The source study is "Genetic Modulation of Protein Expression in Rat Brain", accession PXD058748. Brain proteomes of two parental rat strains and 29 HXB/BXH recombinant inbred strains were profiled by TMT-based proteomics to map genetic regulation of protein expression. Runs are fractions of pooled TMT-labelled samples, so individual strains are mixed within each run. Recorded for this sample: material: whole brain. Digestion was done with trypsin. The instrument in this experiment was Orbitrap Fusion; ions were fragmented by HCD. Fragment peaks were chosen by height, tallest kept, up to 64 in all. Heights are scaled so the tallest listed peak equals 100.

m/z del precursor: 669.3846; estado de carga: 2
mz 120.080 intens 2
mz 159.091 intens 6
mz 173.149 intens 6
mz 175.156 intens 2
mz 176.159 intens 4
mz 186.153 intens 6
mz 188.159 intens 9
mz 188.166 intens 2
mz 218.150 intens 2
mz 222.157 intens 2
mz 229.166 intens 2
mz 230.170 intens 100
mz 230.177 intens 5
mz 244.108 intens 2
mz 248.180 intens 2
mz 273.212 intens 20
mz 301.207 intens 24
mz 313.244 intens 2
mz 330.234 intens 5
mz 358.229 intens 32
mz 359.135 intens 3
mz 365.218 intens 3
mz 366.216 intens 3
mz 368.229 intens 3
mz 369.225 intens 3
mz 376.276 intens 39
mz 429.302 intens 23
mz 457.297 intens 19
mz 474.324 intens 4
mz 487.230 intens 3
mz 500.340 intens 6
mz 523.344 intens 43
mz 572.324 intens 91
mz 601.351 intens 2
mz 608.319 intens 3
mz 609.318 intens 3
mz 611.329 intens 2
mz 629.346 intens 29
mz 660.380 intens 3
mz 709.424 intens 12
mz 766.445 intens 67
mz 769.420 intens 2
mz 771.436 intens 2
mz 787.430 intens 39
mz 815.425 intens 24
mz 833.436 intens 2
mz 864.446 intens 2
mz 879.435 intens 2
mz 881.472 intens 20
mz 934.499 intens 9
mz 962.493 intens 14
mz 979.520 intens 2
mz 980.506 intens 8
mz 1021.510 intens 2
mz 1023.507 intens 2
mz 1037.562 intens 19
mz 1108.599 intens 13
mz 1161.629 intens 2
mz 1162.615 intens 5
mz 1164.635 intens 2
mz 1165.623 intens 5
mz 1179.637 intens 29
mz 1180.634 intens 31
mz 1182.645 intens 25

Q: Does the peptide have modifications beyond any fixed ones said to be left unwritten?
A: Yes, record a TMT 6/10/11-plex tag on the N-terminus and a TMT 6/10/11-plex tag on K8.

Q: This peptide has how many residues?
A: Number of residues: 8.

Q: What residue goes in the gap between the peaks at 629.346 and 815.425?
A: The step is 186.079; tryptophan (W) has residue mass 186.079 and matches it.

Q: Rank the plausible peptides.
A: [+229.1629]-AGVDGWFK[+229.1629]
Confidence in the match: almost certain
Also possible: -

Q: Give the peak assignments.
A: {"120.080": "imm F", "159.091": "imm W", "230.170": "tag ion", "244.108": "GW internal", "273.212": "a1", "301.207": "b1", "330.234": "a2", "358.229": "b2", "359.135": "DGW internal", "376.276": "y1", "429.302": "a3", "457.297": "b3", "523.344": "y2", "572.324": "b4", "601.351": "a5", "611.329": "b5-H2O", "629.346": "b5", "660.380": "prec-H2O++", "709.424": "y3", "766.445": "y4", "787.430": "a6", "815.425": "b6", "864.446": "y5-NH3", "881.472": "y5", "934.499": "a7", "962.493": "b7", "1037.562": "y7"}

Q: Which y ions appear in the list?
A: y1, y2, y3, y4, y5 and y7.